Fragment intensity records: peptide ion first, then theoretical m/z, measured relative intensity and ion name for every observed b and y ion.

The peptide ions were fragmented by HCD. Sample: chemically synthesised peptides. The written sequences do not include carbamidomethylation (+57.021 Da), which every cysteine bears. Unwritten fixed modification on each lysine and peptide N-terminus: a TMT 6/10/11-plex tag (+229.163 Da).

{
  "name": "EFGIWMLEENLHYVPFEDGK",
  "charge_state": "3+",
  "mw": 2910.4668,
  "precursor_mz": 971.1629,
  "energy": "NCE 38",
  "ms2": [[359.213, 0.12, "b1"], [376.276, 0.15, "y1"], [433.297, 0.63, "y2"], [461.248, 0.02, "y6²⁺"], [506.281, 0.04, "b2"], [548.324, 0.18, "y3"], [563.303, 0.10, "b3"], [676.387, 0.30, "b4"], [677.367, 0.16, "y4"], [824.435, 0.07, "y5"], [862.466, 0.36, "b5"], [864.935, 0.18, "b12²⁺"], [921.488, 1.00, "y6"], [946.466, 0.06, "b13²⁺"], [993.507, 0.30, "b6"], [1020.556, 0.25, "y7"], [1106.591, 0.15, "b7"], [1183.620, 0.10, "y8"], [1235.633, 0.09, "b8"], [1320.679, 0.03, "y9"], [1364.676, 0.06, "b9"], [1478.719, 0.12, "b10"], [1591.803, 0.08, "b11"]]
}

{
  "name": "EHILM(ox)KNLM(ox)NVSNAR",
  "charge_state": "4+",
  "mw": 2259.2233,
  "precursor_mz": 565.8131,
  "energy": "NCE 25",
  "ms2": [[305.182, 0.20, "b3²⁺"], [361.724, 0.20, "b4²⁺"], [409.583, 0.20, "b6³⁺"], [447.231, 0.80, "y4"], [447.597, 0.60, "b7³⁺"], [485.292, 0.80, "b8³⁺"], [496.272, 0.60, "b2"], [534.303, 1.00, "b9³⁺"], [546.299, 0.40, "y5"], [551.299, 0.60, "y12³⁺"], [572.318, 0.60, "b10³⁺"], [605.340, 0.60, "b11³⁺"], [609.356, 0.20, "b3"], [660.342, 0.80, "y6"], [670.892, 0.40, "b7²⁺"], [696.385, 0.20, "y10²⁺"], [769.903, 0.40, "y11²⁺"], [807.378, 0.40, "y7"], [826.445, 0.20, "y12²⁺"]]
}

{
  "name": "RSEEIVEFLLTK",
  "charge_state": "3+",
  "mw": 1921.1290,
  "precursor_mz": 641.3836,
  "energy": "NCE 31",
  "ms2": [[295.707, 0.02, "y3²⁺"], [301.677, 0.02, "b3²⁺"], [366.198, 0.12, "b4²⁺"], [376.276, 0.29, "y1"], [422.740, 0.11, "b5²⁺"], [425.784, 0.01, "y5²⁺"], [472.274, 0.22, "b6²⁺"], [477.323, 0.91, "y2"], [536.795, 0.80, "b7²⁺"], [590.407, 0.86, "y3"], [602.346, 0.01, "b3"], [610.330, 1.00, "b8²⁺"], [666.872, 0.89, "b9²⁺"], [703.492, 0.30, "y4"], [723.414, 0.33, "b10²⁺"], [731.389, 0.04, "b4"], [773.938, 0.09, "b11²⁺"], [844.473, 0.06, "b5"], [850.560, 0.19, "y5"], [943.541, 0.08, "b6"], [979.603, 0.10, "y6"], [1072.584, 0.22, "b7"], [1078.671, 0.02, "y7"], [1219.652, 0.17, "b8"], [1332.736, 0.08, "b9"]]
}